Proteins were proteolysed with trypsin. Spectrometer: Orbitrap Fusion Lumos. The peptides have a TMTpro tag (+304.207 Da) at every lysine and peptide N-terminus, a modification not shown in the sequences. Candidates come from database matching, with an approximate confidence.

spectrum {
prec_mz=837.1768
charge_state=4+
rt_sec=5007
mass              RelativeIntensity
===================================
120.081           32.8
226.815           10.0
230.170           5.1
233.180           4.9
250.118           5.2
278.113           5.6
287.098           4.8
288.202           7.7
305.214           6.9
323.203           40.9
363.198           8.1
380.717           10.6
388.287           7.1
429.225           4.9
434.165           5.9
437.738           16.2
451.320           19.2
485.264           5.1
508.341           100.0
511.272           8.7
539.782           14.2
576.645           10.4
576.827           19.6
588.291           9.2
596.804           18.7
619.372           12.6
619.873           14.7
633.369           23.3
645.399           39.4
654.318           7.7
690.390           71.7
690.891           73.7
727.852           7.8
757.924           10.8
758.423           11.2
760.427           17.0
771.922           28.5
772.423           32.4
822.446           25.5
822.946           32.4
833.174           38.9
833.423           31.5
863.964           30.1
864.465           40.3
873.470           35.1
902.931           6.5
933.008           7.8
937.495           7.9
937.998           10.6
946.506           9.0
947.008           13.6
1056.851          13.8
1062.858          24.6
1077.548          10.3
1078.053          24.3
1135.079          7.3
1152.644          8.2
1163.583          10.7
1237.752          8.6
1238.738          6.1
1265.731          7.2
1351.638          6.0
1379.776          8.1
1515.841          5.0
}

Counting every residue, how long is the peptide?
24 amino acid residues.

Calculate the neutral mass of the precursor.
3344.678 Da, which is the difference m/z − 1.00728 multiplied by 4.

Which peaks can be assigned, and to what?
y1 +K = 451.320, y2 +G = 508.341, y3 +H = 645.399, y3^2+ = 323.203, y4 +D = 760.427, y4^2+ = 380.717, y5^2+ +N = 437.738, y6^2+ +F = 511.272, y7^2+ +G = 539.782, y8^2+ +N = 596.804, y9^2+ +D = 654.318, y10^2+ +F = 727.852, b8 = 1152.644, b8^2+ = 576.827, b9 +I = 1265.731, b9^2+ = 633.369, b10 +N = 1379.776, b10^2+ = 690.390, b11^2+ +Y = 771.922, b12^2+ +T = 822.446, b14^2+ +TF = 946.506, b16^2+ +FD = 1077.548, y5-NH3^2+ = 429.225, y8-NH3^2+ = 588.291, b13-H2O^2+ = 863.964, b13-NH3^2+ = 864.465, b14-H2O^2+ = 937.495, b14-NH3^2+ = 937.998, internal NY-CO = 250.118, internal NY = 278.113, internal DNG = 287.098, internal FDNG = 434.165, Imm-F = 120.081, whole tag = 305.214, b10^2+ isotope = 690.891, b11^2+ isotope = 772.423, b12^2+ isotope = 822.946, b14^2+ isotope = 947.008, b16^2+ isotope = 1078.053

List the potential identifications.
FRPYVGAGINYTTFFDNGFNDHGK, probability 0.99

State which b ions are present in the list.
b8, b9, b10, b11, b12, b14 and b16.

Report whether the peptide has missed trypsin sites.
None were missed.

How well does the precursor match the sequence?
The deviation from the calculated m/z of 837.1789 is -2.5 ppm.